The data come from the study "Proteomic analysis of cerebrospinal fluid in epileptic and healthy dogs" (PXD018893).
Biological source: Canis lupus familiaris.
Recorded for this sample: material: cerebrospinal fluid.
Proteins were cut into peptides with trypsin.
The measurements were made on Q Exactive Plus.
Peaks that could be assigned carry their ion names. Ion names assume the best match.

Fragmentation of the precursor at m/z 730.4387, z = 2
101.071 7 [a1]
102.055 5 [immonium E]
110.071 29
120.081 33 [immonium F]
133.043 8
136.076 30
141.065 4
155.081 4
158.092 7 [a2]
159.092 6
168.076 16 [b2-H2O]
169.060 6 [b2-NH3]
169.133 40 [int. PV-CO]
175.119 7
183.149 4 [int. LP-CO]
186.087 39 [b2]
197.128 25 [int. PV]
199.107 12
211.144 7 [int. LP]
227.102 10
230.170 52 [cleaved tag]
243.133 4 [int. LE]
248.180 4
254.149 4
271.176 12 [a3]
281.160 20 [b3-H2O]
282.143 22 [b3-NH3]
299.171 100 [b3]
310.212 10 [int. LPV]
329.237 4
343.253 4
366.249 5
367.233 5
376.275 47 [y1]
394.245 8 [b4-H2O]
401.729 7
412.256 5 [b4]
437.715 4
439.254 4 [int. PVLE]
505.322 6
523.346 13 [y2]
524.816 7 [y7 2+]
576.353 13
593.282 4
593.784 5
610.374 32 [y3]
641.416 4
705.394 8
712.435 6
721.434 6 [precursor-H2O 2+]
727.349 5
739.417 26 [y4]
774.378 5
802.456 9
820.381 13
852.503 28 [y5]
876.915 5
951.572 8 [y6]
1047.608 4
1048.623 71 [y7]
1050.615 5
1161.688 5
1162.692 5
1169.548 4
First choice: QGLLPVLESFK(tmt) (99%)
PTMs: a TMT 6/10/11-plex tag on K11 | Intensity explained: 72% | Cleavages seen: 9 of 10 | Protein's organism: Canis lupus | Precursor neutral mass: 1458.863 Da